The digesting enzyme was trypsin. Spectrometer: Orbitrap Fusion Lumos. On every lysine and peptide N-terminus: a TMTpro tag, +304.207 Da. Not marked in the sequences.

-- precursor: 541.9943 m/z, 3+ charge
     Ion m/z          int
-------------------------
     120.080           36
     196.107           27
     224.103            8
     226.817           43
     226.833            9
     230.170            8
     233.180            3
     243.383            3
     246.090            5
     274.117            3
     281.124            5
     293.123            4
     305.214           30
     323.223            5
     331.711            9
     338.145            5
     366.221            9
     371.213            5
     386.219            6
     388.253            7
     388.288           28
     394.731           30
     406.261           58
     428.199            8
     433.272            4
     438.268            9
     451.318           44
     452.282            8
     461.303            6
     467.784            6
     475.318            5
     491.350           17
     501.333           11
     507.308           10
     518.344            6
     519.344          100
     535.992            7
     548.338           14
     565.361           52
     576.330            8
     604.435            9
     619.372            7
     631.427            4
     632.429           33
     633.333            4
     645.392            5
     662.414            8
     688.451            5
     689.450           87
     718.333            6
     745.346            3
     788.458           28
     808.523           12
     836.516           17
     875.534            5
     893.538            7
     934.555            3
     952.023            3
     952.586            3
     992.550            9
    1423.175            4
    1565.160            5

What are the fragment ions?
Imm-F (120.080); int. GS[-18.0106]P (224.103); int. FGS[-18.0106] (274.117); int. S[-18.0106]PN (281.124); intact tag (305.214); y3++ (331.711); int. GS[-18.0106]PN (338.145); y4++ (366.221); y5-NH3++ (386.219); y5++ (394.731); b1 (406.261); y1 (451.318); a2 (491.350); b2-H2O (501.333); b2 (519.344); p-H2O+++ (535.992); y2-NH3 (548.338); y2 (565.361); a3 (604.435); b3 (632.429); y3-NH3 (645.392); y3 (662.414); b4 (689.450); y5 (788.458); a5 (808.523); b5 (836.516); b6-H2O (875.534); b6 (893.538); y7 (992.550)

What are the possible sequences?
- TIIGFGS[-18.0106]PNK | high